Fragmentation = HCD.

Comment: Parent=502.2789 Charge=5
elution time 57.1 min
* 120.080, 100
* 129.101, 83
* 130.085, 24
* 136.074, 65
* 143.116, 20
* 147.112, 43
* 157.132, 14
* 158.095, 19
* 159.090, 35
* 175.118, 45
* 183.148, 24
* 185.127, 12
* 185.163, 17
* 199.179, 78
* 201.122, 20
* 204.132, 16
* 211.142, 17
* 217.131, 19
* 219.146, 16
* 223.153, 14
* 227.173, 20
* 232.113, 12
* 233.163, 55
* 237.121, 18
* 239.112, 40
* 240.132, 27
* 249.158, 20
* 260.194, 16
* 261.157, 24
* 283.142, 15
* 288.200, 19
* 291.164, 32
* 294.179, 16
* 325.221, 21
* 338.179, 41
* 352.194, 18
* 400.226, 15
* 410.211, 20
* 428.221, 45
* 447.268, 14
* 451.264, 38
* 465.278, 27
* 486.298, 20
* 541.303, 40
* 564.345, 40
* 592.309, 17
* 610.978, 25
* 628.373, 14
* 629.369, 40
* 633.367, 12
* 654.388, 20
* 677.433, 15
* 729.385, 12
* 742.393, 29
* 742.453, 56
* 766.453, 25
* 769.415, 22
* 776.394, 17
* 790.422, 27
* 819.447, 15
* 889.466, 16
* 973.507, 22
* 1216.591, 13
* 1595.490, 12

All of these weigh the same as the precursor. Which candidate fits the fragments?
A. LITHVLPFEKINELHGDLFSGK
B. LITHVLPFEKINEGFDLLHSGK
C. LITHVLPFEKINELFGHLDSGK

Candidate B. Matching the b and y ions to the spectrum gives 11 for A, 15 for B and 11 for C.

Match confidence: 0.99
Interpreted peaks: 147.112 y1, 204.132 y2, 291.164 y3, 428.221 y4, 541.303 y5, 654.388 y6, 769.415 y7, 973.507 y9, 1216.591 y11, 729.385 y13^2, 610.978 y16^3, 227.173 b2, 465.278 b4, 564.345 b5, 677.433 b6, 129.101 y1-H2O, 130.085 y1-NH3, 410.211 y4-H2O, 447.268 b4-H2O, 199.179 a2, 338.179 internal THV, 352.194 internal ITH, 451.264 internal ITHV, 120.080 F immonium